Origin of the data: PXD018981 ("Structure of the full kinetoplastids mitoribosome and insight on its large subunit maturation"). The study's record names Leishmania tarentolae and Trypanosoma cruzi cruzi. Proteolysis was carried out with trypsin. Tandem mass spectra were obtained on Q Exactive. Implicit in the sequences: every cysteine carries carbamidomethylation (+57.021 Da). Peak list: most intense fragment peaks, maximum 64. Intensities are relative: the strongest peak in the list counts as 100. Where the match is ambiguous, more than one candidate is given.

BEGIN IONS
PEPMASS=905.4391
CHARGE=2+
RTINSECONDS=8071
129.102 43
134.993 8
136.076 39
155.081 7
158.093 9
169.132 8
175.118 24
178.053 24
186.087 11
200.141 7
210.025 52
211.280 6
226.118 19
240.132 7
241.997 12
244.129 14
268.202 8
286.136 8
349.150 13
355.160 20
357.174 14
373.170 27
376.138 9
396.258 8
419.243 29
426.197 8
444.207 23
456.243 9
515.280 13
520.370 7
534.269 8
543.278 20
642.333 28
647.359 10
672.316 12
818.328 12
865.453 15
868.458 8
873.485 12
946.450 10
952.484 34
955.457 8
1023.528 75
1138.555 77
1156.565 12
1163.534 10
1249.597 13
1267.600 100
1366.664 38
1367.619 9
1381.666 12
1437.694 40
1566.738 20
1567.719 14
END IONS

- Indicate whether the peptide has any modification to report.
  Yes, it is modified: deamidation on N7.

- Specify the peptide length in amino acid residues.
  The peptide is 16 residues long.

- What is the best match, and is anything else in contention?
  DKEAVEN[+0.9840]ASAFLDLMR
Confidence in the match: confident

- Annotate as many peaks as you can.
  158.09 -> y1-NH3, 175.12 -> y1, 226.12 -> b2-H2O, 244.13 -> b2, 355.16 -> b3-H2O, 373.17 -> b3, 419.24 -> y3, 426.20 -> b4-H2O, 444.21 -> b4, 515.28 -> a5, 534.27 -> y4, 543.28 -> b5, 647.36 -> y5, 672.32 -> b6, 865.45 -> y7, 952.48 -> y8, 1023.53 -> y9, 1138.56 -> y10, 1163.53 -> b11, 1249.60 -> y11-H2O, 1267.60 -> y11, 1366.66 -> y12, 1437.69 -> y13, 1566.74 -> y14

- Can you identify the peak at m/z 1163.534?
  Ion b11 is the peak at m/z 1163.534: the first 11 residues (DKEAVENASAF), charge 1+.